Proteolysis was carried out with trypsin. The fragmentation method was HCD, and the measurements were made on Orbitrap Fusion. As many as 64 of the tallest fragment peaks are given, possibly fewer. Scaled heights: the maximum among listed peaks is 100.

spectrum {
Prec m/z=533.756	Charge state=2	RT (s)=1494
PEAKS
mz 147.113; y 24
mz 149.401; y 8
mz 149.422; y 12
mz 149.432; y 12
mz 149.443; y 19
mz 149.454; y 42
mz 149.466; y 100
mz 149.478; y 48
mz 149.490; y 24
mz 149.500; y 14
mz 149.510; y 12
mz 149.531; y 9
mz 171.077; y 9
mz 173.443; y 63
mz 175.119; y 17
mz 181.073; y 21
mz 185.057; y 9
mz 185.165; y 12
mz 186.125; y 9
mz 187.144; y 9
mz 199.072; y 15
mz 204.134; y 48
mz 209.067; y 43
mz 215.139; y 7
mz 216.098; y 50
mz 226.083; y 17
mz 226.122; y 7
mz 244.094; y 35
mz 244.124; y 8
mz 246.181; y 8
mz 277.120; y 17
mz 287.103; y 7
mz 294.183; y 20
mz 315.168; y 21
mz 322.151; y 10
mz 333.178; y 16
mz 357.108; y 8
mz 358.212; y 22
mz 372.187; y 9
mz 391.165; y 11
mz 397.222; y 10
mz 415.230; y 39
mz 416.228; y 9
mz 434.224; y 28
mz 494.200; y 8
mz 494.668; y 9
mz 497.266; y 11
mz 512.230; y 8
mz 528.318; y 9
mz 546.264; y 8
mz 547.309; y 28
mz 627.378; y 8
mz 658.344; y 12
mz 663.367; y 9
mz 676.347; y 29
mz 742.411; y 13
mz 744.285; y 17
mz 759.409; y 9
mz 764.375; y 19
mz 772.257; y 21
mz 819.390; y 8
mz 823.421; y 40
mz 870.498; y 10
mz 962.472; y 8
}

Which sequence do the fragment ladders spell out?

The precursor appears at m/z 533.756 with charge 2+; its neutral mass is 1065.497 Da.

y ions in order from the C-terminus, measured from water plus a proton (19.018):
y1 147.113: +128.095 = K
y2 204.134: +57.021 = G
y3 333.178: +129.044 = E
y4 434.224: +101.046 = T
y5 547.309: +113.085 = L/I
y6 676.347: +129.038 = E
y7 823.421: +147.074 = F
Taking the last y ion from MH+ leaves 243.08 = possibly D + Q, or E + N, or G + W (order not shown)

b series read N-terminus first; origin at a proton (1.007):
b2 244.094: +243.087 = possibly D + Q, or E + N, or G + W (order not shown)
b3 391.165: +147.071 = F

These singly charged ions give only part of the sequence: <gap 243.087>FELTEGK. L is written for L/I.

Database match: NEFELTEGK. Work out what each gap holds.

NE weighs 243.086, for the gap of 243.087.
The whole peptide comes to 1065.498 Da, against 1065.497 measured.

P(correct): 99%
Peaks accounted for: y1 = 147.11, y2 = 204.13, y3 = 333.18, y4 = 434.22, y5 = 547.31, y6 = 676.35, y7 = 823.42, b2 = 244.09, b3 = 391.17, y2-H2O = 186.13, y3-H2O = 315.17, y6-H2O = 658.34, b2-H2O = 226.08, a2 = 216.10